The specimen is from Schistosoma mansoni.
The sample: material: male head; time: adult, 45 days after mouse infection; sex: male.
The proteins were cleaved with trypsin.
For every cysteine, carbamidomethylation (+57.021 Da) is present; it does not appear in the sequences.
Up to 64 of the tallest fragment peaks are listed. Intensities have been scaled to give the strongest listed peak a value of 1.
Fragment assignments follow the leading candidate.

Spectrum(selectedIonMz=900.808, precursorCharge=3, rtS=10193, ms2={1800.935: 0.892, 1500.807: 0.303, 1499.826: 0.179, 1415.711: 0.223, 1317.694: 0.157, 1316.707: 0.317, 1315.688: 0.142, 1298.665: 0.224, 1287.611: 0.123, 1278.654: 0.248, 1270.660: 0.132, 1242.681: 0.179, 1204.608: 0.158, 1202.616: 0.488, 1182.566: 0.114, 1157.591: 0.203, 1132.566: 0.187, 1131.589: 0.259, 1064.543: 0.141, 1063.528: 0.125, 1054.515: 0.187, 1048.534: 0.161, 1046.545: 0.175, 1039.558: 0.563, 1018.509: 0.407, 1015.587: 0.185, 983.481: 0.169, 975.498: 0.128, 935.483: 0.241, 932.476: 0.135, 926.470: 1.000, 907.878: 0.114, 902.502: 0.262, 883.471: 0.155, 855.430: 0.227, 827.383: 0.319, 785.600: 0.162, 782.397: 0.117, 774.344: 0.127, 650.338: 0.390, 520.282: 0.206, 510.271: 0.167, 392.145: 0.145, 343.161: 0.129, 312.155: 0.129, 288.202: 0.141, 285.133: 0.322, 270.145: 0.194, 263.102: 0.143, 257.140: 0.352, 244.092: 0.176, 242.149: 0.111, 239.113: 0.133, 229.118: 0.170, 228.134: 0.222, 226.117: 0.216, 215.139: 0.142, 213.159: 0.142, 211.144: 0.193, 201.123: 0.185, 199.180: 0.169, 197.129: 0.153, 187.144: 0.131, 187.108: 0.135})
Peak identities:
520.282	b10 2+
883.471	b16 2+
926.470	b9
935.483	y8
1039.558	b10
1064.543	y9
1131.589	y20 2+
1202.616	b11
1298.665	b12-NH3
1315.688	b12
1499.826	b14
ID: RPANTLASDIYIIAHQ[Deamidated]MSITDQIK
Match probability: 0.85
Formula: C118H194N32O38S | Calculated mass: 2699.3953 Da | Explained intensity: 25% | Cleavages seen: 8 of 23 | From protein: Tegumental antigen (SmTAL11, G4VA28) | Location: 79-102 | Species: Schistosoma mansoni | Measured neutral mass: 2699.402 Da | Stretches of unproven order: R1-N4, T5-D9, I13-A14, M17-K24